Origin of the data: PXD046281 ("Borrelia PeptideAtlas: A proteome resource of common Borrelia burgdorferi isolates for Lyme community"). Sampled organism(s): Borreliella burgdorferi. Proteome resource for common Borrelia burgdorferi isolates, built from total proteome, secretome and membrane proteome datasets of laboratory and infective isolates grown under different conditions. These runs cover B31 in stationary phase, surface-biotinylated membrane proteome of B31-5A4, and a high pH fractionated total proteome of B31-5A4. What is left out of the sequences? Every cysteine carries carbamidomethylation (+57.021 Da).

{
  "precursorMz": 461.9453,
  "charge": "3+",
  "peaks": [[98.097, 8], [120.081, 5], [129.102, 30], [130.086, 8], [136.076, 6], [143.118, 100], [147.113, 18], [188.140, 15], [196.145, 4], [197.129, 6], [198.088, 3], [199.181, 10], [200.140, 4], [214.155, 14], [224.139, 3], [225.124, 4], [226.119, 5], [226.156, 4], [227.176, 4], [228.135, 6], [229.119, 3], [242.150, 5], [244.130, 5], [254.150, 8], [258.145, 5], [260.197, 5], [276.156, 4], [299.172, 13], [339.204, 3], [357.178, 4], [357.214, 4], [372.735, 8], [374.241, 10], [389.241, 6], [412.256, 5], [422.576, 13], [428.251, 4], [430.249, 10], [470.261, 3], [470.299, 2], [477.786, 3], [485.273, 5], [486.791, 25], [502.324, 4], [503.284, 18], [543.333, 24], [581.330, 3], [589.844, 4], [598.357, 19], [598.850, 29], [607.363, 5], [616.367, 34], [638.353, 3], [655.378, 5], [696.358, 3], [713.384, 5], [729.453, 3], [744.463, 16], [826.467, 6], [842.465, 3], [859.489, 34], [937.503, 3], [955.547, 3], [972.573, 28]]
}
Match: (+42.01)-QKLIN(+0.98)ENKILK
How sure: 0.95
Modifications: acetylation on the N-terminus and deamidation on N5 | Chemical formula: C62H110N16O19 | Mass error: +0.5 ppm | Cleavages seen: 6 of 10 | Residues the ladder does not order: Q1-K2, E6-I9
Peak identities: {"y1-H2O": 129.102, "y1-NH3": 130.086, "y1": 147.113, "y2": 260.197, "b2": 299.172, "y6++": 372.735, "b3": 412.256, "y7++": 430.249, "KLIN(+0.98) internal": 470.299, "y8-H2O++": 477.786, "ENKI internal": 485.273, "y8++": 486.791, "y9++": 543.333, "y6": 744.463, "y7-NH3": 842.465, "y7": 859.489, "y8-NH3": 955.547, "y8": 972.573}